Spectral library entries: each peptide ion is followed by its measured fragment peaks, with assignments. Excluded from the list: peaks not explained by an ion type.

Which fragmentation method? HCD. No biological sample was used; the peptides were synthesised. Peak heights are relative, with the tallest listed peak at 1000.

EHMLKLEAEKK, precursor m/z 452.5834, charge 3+
```text
(110.072, 130) [H immonium]
(129.102, 1000) [y1-H2O]
(130.087, 158) [y1-NH3]
(147.113, 155) [y1]
(183.077, 24) [internal EA-H2O]
(201.087, 48) [internal EA]
(215.139, 43) [internal LE-CO]
(239.114, 34) [a2]
(240.134, 174) [internal EK-H2O]
(242.186, 41) [internal LK]
(243.134, 54) [internal LE]
(249.098, 539) [b2-H2O]
(257.197, 52) [y2-H2O]
(258.145, 32) [internal EK]
(267.109, 248) [b2]
(269.106, 49) [internal HM]
(275.208, 162) [y2]
(314.171, 39) [internal LEA]
(329.182, 22) [internal AEK]
(330.129, 28) [internal EAE]
(367.706, 30) [b6-H2O++]
(380.139, 291) [b3-H2O]
(382.192, 28) [internal HML]
(386.240, 50) [y3-H2O]
(398.149, 221) [b3]
(404.252, 36) [y3]
(409.570, 30) [y10+++]
(423.260, 30) [y7++]
(443.211, 33) [internal LEAE]
(458.221, 25) [internal EAEK]
(475.288, 135) [y4]
(486.312, 49) [internal MLKL]
(493.223, 79) [b4-H2O]
(511.232, 42) [b4]
(586.320, 76) [y5-H2O]
(604.331, 146) [y5]
(699.402, 34) [y6-H2O]
(717.414, 138) [y6]
(734.405, 23) [b6-H2O]
(845.509, 46) [y7]
```
Est. probability: 99%

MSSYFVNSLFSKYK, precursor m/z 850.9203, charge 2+
```text
(104.052, 104) [M immonium]
(120.081, 46) [F immonium]
(129.102, 115) [y1-H2O]
(130.085, 42) [y1-NH3]
(136.075, 69) [Y immonium]
(147.112, 105) [y1]
(191.084, 95) [a2]
(219.080, 163) [b2]
(223.108, 68) [internal SY-CO]
(251.101, 61) [internal SY]
(288.101, 328) [b3-H2O]
(306.111, 110) [b3]
(310.177, 241) [y2]
(320.121, 74) [internal SSY-H2O]
(338.135, 43) [internal SSY]
(398.171, 82) [internal SYF]
(438.271, 106) [y3]
(441.179, 201) [a4]
(451.163, 154) [b4-H2O]
(469.173, 93) [b4]
(485.205, 125) [internal SSYF]
(525.304, 201) [y4]
(543.295, 44) [y9++]
(588.248, 109) [a5]
(598.231, 71) [b5-H2O]
(616.240, 124) [b5]
(616.836, 169) [y10++]
(672.373, 227) [y5]
(697.301, 68) [b6-H2O]
(698.370, 242) [y11++]
(732.880, 89) [y12-H2O++]
(741.882, 447) [y12++]
(776.403, 48) [y13-H2O++]
(785.401, 372) [y13++]
(841.918, 542) [precursor-H2O++]
(872.487, 326) [y7]
(968.514, 53) [y8-H2O]
(969.514, 80) [y8-NH3]
(986.530, 1000) [y8]
(1068.578, 70) [y9-NH3]
(1085.599, 754) [y9]
(1215.649, 46) [y10-NH3]
(1232.666, 688) [y10]
(1395.736, 140) [y11]
(1482.750, 139) [y12]
(1569.801, 84) [y13]
```
Est. probability: 99%